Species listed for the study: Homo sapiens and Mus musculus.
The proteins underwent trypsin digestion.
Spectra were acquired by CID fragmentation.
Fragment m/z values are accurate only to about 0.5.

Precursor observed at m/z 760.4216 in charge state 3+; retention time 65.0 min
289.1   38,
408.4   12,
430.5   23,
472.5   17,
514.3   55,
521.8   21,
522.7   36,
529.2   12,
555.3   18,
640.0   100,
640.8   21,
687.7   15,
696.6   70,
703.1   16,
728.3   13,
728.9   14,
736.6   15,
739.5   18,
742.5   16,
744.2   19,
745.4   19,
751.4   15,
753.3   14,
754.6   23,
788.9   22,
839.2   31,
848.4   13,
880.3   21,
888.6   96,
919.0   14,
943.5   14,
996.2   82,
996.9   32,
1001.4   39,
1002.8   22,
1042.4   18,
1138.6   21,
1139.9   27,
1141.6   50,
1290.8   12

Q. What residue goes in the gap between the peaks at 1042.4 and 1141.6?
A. The residue mass of valine (V) is 99.1, which matches the gap of 99.2.

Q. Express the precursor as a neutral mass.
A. It comes to 2278.243 Da, via (m/z − 1.00728) × 3.

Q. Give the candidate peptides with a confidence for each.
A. [+229.1629]-GGVAPGFQVVHLNAVTVDNR, high

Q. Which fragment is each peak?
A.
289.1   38 y2,
408.4   12 b7++,
430.5   23 ?,
472.5   17 b8++,
514.3   55 b4,
521.8   21 b9++,
522.7   36 ?,
529.2   12 ?,
555.3   18 ?,
640.0   100 b11++,
640.8   21 ?,
687.7   15 ?,
696.6   70 b12++,
703.1   16 y6,
728.3   13 ?,
728.9   14 ?,
736.6   15 ?,
739.5   18 ?,
742.5   16 ?,
744.2   19 ?,
745.4   19 ?,
751.4   15 ?,
753.3   14 b13++,
754.6   23 parent-H2O+++,
788.9   22 b14++,
839.2   31 ?,
848.4   13 ?,
880.3   21 ?,
888.6   96 y8,
919.0   14 y17++,
943.5   14 b8,
996.2   82 b18++,
996.9   32 y19++,
1001.4   39 y9,
1002.8   22 ?,
1042.4   18 b9,
1138.6   21 y10,
1139.9   27 ?,
1141.6   50 b10,
1290.8   12 ?